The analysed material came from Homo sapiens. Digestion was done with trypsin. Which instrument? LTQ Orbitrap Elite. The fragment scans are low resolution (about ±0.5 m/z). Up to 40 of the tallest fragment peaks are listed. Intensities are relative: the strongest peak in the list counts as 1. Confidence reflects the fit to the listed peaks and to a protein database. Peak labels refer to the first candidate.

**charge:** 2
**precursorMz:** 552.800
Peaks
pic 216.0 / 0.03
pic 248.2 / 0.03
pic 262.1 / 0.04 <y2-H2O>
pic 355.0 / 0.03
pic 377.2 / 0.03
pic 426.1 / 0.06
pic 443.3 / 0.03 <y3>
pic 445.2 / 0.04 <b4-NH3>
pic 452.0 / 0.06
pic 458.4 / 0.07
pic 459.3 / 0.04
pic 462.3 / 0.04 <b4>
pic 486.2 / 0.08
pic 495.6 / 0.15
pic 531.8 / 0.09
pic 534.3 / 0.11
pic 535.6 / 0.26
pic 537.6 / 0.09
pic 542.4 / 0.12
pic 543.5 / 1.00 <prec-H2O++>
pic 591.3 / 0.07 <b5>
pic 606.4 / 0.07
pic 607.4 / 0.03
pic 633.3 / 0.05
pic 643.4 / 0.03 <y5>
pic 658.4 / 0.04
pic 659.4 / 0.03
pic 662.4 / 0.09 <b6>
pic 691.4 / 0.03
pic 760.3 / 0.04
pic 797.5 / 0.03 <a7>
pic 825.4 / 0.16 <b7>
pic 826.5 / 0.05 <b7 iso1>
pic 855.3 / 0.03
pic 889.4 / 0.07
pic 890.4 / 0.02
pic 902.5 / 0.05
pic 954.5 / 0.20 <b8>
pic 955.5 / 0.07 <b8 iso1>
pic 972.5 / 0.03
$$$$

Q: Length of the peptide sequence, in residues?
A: 9 residues.

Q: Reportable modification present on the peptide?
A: Yes. Modification list: a heavy SILAC label on R2 and a SILAC label on K9.

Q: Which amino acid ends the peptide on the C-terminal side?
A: That is lysine (K).

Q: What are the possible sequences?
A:
* GR[Label:13C(6)]LEEAYEK[Label:2H(4)] (firm, 99%)

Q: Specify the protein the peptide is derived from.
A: Exocyst complex component 4 (EXOC4, Q96A65), residues 45 to 53.

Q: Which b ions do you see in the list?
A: b4, b5, b6, b7 and b8.